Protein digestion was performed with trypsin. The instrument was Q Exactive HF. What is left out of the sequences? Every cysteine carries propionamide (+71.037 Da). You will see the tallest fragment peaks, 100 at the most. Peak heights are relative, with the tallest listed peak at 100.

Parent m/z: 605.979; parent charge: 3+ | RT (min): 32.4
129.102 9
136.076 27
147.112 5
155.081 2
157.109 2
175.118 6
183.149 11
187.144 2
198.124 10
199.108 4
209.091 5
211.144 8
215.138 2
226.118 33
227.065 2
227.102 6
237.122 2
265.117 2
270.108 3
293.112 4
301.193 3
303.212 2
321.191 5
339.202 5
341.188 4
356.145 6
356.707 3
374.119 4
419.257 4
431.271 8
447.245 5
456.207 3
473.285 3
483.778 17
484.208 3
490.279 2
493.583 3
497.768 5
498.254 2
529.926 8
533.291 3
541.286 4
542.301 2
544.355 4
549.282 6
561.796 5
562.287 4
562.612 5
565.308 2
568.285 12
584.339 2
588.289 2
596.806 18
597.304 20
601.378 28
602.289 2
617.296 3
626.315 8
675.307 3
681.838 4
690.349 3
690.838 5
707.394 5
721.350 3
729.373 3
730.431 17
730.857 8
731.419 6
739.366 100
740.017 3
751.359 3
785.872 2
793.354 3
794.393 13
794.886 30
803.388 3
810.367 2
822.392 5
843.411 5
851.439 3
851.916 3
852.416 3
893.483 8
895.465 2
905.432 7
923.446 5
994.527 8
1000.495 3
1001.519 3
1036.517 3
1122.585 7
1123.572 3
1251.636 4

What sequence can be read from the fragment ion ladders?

The 3+ precursor ion, m/z 605.979, has neutral mass 1814.915 Da.

y series, C-terminal end first, starting from the mass of water plus a proton (19.018):
y1 147.112: +128.094 = K
y2 303.212: +156.100 = R
y3 431.271: +128.059 = Q
y4 544.355: +113.084 = L/I
y5 601.378: +57.023 = G
y7 893.483: +292.105 = possibly E + Y (order not shown)
y8 994.527: +101.044 = T
y? 1122.585: +128.058 = possibly Q, or A + G (order not shown)
y? 1251.636: +129.051 = E
Intact peptide (MH+) less the final y ion: 564.29 = a gap (residues unknown)

The b-ion series, read from the N-terminus, with a start of 1.007 (one proton):
b2 211.144: +210.137 = possibly L/I + P (order not shown)
b3 339.202: +128.058 = Q
b? 751.359: +412.157 = a gap (residues unknown)
b? 822.392: +71.033 = A
b? 923.446: +101.054 = T

b 339.202 plus y 1251.636 differs from the neutral mass plus two protons by 226.09 = possibly E + P (order not shown)
b 751.359 plus y 1122.585 differs from the neutral mass plus two protons by 57.01 = G

These steps get as far as (210.137 Da)Q(226.09 Da)EGAT(292.105 Da)GLQRK, leaving the gaps open. Read L as L or I.

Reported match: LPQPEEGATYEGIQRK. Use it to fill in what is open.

LP accounts for the 210.137 gap (calc. 210.137).
PE accounts for the 226.09 gap (calc. 226.095).
YE accounts for the 292.105 gap (calc. 292.106).
Its calculated mass is 1814.916 Da, and the precursor gives 1814.915.

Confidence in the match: 99%
Peak annotations: 147.112 (y1); 303.212 (y2); 431.271 (y3); 544.355 (y4); 601.378 (y5); 301.193 (y5^2+); 893.483 (y7); 447.245 (y7^2+); 994.527 (y8); 497.768 (y8^2+); 533.291 (y9^2+); 1122.585 (y10); 561.796 (y10^2+); 1251.636 (y11); 626.315 (y11^2+); 690.838 (y12^2+); 739.366 (y13^2+); 803.388 (y14^2+); 851.916 (y15^2+); 568.285 (y15^3+); 211.144 (b2); 339.202 (b3); 751.359 (b7); 822.392 (b8); 923.446 (b9); 129.102 (y1-H2O); 356.707 (y6-H2O^2+); 681.838 (y12-H2O^2+); 730.857 (y13-NH3^2+); 794.393 (y14-H2O^2+); 794.886 (y14-NH3^2+); 843.411 (y15-NH3^2+); 321.191 (b3-H2O); 905.432 (b9-H2O); 183.149 (a2); 198.124 (internal PQ-CO); 199.108 (internal PE-CO); 209.091 (internal PE-H2O); 226.118 (internal PQ); 227.102 (internal PE); 237.122 (internal TY-CO); 265.117 (internal TY); 293.112 (internal YE); 356.145 (internal PEE); 136.076 (immonium Y); 852.416 (y15^2+ iso1)